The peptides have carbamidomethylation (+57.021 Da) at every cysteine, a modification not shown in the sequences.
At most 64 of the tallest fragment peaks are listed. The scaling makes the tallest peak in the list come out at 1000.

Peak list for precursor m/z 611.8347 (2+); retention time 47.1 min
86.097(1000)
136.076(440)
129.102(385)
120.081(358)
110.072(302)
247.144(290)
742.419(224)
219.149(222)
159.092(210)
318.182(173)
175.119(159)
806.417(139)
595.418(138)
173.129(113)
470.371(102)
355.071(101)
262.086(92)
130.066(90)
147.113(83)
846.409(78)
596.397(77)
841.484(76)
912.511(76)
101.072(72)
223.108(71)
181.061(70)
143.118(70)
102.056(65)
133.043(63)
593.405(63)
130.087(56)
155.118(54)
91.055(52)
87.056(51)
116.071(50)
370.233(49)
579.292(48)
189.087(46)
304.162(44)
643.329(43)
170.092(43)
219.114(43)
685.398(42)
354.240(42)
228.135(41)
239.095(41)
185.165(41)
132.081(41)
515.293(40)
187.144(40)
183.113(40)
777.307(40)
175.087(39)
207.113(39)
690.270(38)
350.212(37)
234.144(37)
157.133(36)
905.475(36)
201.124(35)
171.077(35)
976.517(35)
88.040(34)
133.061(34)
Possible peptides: {"VFAVGGLGSIM(+15.99)R": "good"}
Modifications: oxidation on M11; Chemical formula: C54H91N15O15S; Error: +0.7 ppm; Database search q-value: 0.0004
What each peak is:
86.097 immonium L/I
120.081 immonium F
175.119 y1
219.149 a2
228.135 AVG internal
247.144 b2
318.182 b3
515.293 y5-CH4SO
579.292 y5
685.398 y7-CH4SO
742.419 y8-CH4SO
806.417 y8
841.484 y9-CH4SO
905.475 y9
976.517 y10

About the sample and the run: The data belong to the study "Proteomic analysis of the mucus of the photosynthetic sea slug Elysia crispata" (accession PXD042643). The material is from Elysia crispata. Mucus extracted in Tris/urea/SDS buffer, reduced, alkylated, acetone-precipitated; SDS-PAGE, in-gel trypsin digestion; nanoLC (EASY-Spray C18, 120 min gradient) on Q Exactive Orbitrap MS/MS. Recorded for this sample: material: mucus; time: adult. Peptides were generated by digestion with trypsin. Fragmentation was carried out by HCD, with Q Exactive as the instrument.